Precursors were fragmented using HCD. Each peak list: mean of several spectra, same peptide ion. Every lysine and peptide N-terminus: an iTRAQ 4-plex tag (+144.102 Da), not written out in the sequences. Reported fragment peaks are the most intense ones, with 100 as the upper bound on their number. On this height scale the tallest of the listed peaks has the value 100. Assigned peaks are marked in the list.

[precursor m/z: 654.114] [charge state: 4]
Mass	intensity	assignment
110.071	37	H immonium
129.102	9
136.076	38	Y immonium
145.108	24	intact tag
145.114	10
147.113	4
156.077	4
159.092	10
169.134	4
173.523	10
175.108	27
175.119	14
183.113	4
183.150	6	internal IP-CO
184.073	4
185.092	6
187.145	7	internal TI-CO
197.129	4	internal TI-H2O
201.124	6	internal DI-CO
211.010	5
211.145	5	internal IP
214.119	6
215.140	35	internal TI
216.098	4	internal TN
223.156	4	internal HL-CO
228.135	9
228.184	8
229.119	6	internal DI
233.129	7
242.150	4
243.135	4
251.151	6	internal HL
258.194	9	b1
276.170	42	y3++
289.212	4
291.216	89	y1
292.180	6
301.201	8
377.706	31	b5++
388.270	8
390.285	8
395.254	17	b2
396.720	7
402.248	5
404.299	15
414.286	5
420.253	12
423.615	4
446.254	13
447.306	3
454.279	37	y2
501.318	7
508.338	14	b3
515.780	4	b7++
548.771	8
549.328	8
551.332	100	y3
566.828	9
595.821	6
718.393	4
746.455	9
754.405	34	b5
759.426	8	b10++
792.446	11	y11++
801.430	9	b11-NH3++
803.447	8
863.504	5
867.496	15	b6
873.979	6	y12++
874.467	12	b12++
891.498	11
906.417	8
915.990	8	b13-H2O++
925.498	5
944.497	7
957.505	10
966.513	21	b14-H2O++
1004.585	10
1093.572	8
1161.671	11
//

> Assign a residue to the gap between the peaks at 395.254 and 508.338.
Between the peaks lies a gap of 113.084, matching leucine or isoleucine (L/I), for which the residue mass is 113.084.

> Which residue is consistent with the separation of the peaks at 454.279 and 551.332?
They sit 97.053 apart, and that matches proline (P) (residue mass 97.053).

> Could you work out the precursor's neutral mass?
Using (m/z − 1.00728) × 4, the mass is 2612.427 Da.

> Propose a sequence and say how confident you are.
LHLMDIYTNKTETTIPYK (confident)

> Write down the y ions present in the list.
y1, y2, y3, y11 and y12.

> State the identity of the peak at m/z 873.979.
The ion y12++ gives the peak at m/z 873.979; it corresponds to the last 12 residues (YTNKTETTIPYK), charge 2+.

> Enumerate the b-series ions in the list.
b1, b2, b3, b5, b6, b7, b10 and b12.